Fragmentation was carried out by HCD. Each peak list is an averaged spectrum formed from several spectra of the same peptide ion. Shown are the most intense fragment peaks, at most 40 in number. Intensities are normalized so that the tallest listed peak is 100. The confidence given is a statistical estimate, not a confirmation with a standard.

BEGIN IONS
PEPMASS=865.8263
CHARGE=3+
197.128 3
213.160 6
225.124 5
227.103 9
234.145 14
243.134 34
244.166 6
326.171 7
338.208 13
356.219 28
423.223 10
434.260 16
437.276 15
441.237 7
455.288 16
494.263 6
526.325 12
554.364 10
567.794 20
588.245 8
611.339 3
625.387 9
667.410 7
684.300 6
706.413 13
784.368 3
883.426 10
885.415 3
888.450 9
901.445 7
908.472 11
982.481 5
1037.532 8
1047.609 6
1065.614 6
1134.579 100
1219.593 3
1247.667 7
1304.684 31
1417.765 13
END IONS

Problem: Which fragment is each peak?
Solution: internal LV (213.160), b2-H2O (225.124), internal PE (227.103), y2 (234.145), b2 (243.134), b3-H2O (338.208), b3 (356.219), y4 (434.260), b4-H2O (437.276), internal PELT (441.237), b4 (455.288), b5 (554.364), y10(2+) (567.794), internal PEGNW(kyn) (588.245), b6 (625.387), internal PELTII (667.410), y8 (908.472), y9 (1037.532), b10-H2O (1047.609), b10 (1065.614), y10 (1134.579), y11 (1247.667), y12 (1304.684), y13 (1417.765)

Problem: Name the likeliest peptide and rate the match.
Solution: ELLVVAPELTIIGLPEGNW(kyn)ITVSK
Reliability: 0.99

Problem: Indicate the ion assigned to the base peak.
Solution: The m/z 1134.579 peak is y10, meaning the last 10 residues (PEGNWITVSK), charge 1+.